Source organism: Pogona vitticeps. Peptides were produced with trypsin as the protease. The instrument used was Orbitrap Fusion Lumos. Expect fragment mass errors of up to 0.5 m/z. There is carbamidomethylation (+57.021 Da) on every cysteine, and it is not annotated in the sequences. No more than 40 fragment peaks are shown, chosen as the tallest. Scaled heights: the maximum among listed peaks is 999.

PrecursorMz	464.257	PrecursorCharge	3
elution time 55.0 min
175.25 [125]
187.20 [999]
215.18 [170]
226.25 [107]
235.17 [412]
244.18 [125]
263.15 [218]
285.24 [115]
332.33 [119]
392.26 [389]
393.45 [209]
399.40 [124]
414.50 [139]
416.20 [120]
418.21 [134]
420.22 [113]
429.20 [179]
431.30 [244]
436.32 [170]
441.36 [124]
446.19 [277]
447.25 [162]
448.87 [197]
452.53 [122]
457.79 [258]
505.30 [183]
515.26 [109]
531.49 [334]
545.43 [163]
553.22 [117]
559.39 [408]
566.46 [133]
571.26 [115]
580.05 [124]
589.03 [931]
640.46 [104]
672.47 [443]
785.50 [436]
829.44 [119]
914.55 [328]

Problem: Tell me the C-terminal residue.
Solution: That is lysine (K).

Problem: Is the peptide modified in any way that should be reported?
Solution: No reportable modification.

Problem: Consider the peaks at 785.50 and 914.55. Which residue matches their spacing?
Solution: For a gap of 129.05, the match is glutamate (E), with residue mass 129.04.

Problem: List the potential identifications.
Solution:
- DVDFELIKVQGK	0.99

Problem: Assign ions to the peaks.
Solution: a2+ = 187.20, y10++ = 589.03, y6+ = 672.47, y7+ = 785.50, y5+ = 559.39, y9++ = 531.49, y8+ = 914.55, y8++ = 457.79, y4+ = 431.30, y8-H2O++ = 448.87, b2+ = 215.18, y10-H2O++ = 580.05, y3+ = 332.33

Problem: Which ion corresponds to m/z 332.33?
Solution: The ion at m/z 332.33 is y3+, corresponding to the last 3 residues (QGK), charge 1+.

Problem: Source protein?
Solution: T-complex protein 1 subunit epsilon (CCT5, A0A6J0V848), residues 203 to 214.

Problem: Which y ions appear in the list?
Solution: y3, y4, y5, y6, y7, y8, y9 and y10.

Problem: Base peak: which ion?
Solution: The identity of the m/z 187.20 peak is a2+: the first 2 residues (DV), charge 1+, minus CO.